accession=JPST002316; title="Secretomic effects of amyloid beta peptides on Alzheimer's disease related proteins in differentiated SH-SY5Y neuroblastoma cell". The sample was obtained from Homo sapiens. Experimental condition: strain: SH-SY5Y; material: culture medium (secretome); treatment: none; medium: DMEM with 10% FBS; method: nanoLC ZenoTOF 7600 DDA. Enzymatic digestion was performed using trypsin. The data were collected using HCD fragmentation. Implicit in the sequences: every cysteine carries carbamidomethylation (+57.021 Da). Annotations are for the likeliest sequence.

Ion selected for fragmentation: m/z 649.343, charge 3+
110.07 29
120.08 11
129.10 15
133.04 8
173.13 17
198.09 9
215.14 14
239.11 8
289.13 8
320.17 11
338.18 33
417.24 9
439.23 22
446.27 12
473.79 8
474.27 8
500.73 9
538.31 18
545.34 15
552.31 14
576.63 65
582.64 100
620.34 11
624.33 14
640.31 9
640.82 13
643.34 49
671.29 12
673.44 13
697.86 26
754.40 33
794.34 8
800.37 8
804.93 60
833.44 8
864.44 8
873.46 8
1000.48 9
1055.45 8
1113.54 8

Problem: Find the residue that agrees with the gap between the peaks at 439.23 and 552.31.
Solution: The separation is 113.08, consistent with leucine or isoleucine (L/I) at residue mass 113.08.

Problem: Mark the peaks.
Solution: immonium H = 110.07, immonium F = 120.08, immonium C(cam) = 133.04, a2 = 173.13, internal TL = 215.14, internal HT = 239.11, b3-H2O = 320.17, b3 = 338.18, y7²⁺ = 417.24, b4 = 439.23, y4 = 446.27, b9²⁺ = 500.73, y9²⁺ = 538.31, y5 = 545.34, b5 = 552.31, y15³⁺ = 582.64, y16³⁺ = 620.34, y11²⁺ = 624.33, prec-H2O³⁺ = 643.34, y6 = 673.44, y12²⁺ = 697.86, y13²⁺ = 754.40, y14²⁺ = 804.93, y15-H2O²⁺ = 864.44, y15²⁺ = 873.46, b9 = 1000.48, b10 = 1113.54

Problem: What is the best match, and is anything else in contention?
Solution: SLHTLFGDELCKVASLR
Estimated confidence: secure